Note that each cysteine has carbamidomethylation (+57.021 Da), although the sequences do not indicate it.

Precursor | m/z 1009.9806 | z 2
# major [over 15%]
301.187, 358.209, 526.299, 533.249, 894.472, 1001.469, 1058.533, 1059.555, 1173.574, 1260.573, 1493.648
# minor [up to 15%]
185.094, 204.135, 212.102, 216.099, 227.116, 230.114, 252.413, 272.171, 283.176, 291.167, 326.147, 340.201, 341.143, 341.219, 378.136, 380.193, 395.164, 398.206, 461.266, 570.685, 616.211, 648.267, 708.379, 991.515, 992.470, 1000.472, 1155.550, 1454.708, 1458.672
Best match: GTGGANTSLSN[+0.9840]GRFGDPAGPGK (confidence 0.90)
Formula: C83H131N27O32; Precursor mass error: +0.6 ppm; Share of listed intensity explained: 60%; Bonds covered: 8 of 21; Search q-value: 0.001; Taxon: Leishmania mexicana; Neutral mass: 2017.947 Da
Interpreted peaks: 204.14 -> y2, 301.19 -> y3, 358.21 -> y4, 526.30 -> y6, 1058.53 -> y11, 1173.57 -> y12, 1260.57 -> y13, 216.10 -> b3, 1493.65 -> b16, 283.18 -> y3-18, 340.20 -> y4-18, 1155.55 -> y12-18, 326.15 -> b5-18, 1001.47 -> p-17^2+, 212.10 -> GPG internal, 341.14 -> GDPA internal, 380.19 -> PAGPG internal

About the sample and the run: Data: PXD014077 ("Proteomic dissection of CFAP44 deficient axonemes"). Organism(s): Leishmania mexicana MHOM/GT/2001/U1103. The sample: strain: MHOM/GT/2001/U1103 Cas9 T7; material: flagellar skeletons (axonemes) of promastigotes; genotype: parental (Cas9 T7); extract: detergent- and salt-insoluble flagellar skeleton fraction. Peptides were generated by digestion with trypsin. Mass spectrometer: Q Exactive. Fragmentation method: HCD.